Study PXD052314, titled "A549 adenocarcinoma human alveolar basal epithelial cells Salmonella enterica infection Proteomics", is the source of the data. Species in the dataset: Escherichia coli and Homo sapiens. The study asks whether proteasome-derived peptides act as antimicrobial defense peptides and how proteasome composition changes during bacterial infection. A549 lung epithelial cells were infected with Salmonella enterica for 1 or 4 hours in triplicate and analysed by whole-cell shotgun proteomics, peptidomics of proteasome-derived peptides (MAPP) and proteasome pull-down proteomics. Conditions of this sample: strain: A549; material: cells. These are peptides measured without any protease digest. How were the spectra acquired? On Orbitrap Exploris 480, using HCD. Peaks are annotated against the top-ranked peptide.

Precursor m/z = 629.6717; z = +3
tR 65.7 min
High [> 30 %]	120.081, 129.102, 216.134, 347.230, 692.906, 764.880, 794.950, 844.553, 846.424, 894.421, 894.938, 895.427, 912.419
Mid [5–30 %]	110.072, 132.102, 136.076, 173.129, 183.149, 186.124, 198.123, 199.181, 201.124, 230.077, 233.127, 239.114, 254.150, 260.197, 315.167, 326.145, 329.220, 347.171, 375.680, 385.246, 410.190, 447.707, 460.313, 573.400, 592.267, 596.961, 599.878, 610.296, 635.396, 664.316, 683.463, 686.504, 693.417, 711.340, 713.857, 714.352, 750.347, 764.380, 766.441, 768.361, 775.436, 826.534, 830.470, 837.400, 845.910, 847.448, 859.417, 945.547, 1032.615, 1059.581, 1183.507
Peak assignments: 132.102: y1, 260.197: y2, 347.230: y3, 460.313: y4, 573.400: y5, 844.553: y8, 1032.615: y10, 239.114: b2, 326.145: b3, 610.296: b7, 711.340: b8, 768.361: b9, 912.419: b11, 714.352: b16²⁺, 329.220: y3-H2O, 826.534: y8-H2O, 347.171: b8-H2O²⁺, 750.347: b9-H2O, 375.680: b9-H2O²⁺, 447.707: b11-H2O²⁺, 1183.507: b14-H2O, 592.267: b14-H2O²⁺, 315.167: int SLGG, 385.246: int GTLL, 110.072: imm H
Leading candidate: THSLGGGTGSGMGTLLISKI (low) or THSLGGGTGSGMGTLLLSKI (low)